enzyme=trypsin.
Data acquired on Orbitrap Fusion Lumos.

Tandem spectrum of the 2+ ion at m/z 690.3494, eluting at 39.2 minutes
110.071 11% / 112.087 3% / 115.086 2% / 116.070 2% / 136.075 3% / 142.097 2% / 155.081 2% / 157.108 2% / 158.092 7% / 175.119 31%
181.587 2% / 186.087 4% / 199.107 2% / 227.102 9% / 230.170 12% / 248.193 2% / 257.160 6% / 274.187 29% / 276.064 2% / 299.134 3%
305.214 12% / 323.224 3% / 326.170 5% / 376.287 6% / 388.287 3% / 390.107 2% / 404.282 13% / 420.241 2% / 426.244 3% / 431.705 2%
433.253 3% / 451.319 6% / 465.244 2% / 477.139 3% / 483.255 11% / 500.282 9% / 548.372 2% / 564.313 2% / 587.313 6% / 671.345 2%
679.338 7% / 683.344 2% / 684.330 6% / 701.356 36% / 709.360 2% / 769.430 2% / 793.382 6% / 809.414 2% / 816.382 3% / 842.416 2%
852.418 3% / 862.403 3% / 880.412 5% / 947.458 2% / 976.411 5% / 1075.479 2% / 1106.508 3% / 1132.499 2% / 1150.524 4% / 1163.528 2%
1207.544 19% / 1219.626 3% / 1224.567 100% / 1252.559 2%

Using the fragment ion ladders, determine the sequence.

Given a precursor m/z of 690.3494 and a charge of 2+, the neutral mass equals 1378.684 Da.

y series from the C-terminal end, starting value H2O + H+ (19.018):
y1 175.119: +156.101 = R
y2 274.187: +99.068 = V
y4 500.282: +226.095 = a gap that may be E + P (this step gives no order)
y5 587.313: +87.031 = S
y6 701.356: +114.043 = N
y7 816.382: +115.026 = D
y8 976.411: +160.029 = C(+57.02)
Step from the last y ion to MH+: 403.28 = V with the terminal +304.21

The b-ion series, read from the N-terminus, with a start of 1.007 (one proton):
b1 404.282: +403.275 = V with the terminal +304.21
b2 564.313: +160.031 = C(+57.02)
b3 679.338: +115.025 = D
b4 793.382: +114.044 = N
b5 880.412: +87.030 = S
b7 1106.508: +226.096 = a gap that may be E + P (this step gives no order)
MH+ - H2O - last b ion: 255.17 = a gap that may be R + V (this step gives no order)

Combined: [TMTpro]-VC[Carbamidomethyl]DNS(226.096 Da)VR. These steps give only the mass of each gap.

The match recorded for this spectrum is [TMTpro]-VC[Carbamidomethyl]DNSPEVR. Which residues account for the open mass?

PE weighs 226.095, for the gap of 226.096.
Whole peptide: calculated 1378.684 Da, measured 1378.684.

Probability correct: 0.99
Fragment ions:
mz,ion
112.087,R-NH3 immonium
157.108,y1-H2O
158.092,y1-NH3
175.119,y1
199.107,int(PE-CO)
227.102,int(PE)
257.160,y2-NH3
274.187,y2
276.064,int(C[Carbamidomethyl]D)
299.134,int(NSP)
305.214,intact tag
326.170,int(PEV)
376.287,a1
390.107,int(C[Carbamidomethyl]DN)
404.282,b1
477.139,int(C[Carbamidomethyl]DNS)
483.255,y4-NH3
500.282,y4
564.313,b2
587.313,y5
679.338,b3
683.344,y6-H2O
684.330,y6-NH3
701.356,y6
793.382,b4
816.382,y7
852.418,a5
862.403,b5-H2O
880.412,b5
976.411,y8
1106.508,b7